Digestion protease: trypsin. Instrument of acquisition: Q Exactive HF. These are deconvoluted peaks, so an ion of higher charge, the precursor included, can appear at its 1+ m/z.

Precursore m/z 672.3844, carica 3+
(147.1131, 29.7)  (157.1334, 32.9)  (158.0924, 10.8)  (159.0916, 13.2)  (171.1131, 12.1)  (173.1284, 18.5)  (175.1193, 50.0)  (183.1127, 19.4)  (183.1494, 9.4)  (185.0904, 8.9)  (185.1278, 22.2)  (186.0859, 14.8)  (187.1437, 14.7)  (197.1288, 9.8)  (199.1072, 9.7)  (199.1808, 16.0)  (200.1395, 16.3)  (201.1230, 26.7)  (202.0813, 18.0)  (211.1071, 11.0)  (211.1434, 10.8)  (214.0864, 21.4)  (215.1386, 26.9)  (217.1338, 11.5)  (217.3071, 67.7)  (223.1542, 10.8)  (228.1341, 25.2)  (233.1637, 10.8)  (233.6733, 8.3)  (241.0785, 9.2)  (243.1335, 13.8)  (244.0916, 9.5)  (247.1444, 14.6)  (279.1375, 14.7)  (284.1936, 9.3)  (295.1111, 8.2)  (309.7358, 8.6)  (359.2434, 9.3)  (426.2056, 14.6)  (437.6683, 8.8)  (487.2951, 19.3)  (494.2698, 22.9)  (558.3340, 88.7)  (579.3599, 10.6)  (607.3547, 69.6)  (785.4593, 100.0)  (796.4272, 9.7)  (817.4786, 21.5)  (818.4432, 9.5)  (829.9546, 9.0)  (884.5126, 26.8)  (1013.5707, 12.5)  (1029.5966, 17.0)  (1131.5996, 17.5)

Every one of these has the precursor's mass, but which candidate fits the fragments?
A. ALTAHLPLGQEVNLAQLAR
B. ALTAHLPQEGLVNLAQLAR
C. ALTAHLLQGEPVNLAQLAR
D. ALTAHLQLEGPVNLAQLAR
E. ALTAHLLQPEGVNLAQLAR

Select A (ALTAHLPLGQEVNLAQLAR).

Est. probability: 99%
Fragment ions: 175.1193 = y1+, 359.2434 = y3+, 487.2951 = y4+, 558.3340 = y5+, 785.4593 = y7+, 1013.5707 = y9+, 829.9546 = y15++, 185.1278 = b2+, 494.2698 = b5+, 607.3547 = b6+, 817.4786 = b8+, 1131.5996 = b11+, 158.0924 = y1-NH3+, 157.1334 = a2+, 579.3599 = a6+, 171.1131 = int(LG), 183.1494 = int(LP-CO), 186.0859 = int(GQ), 187.1437 = int(LT-CO), 197.1288 = int(LT-H2O), 200.1395 = int(NL-CO), 211.1434 = int(LP), 215.1386 = int(LT), 228.1341 = int(NL)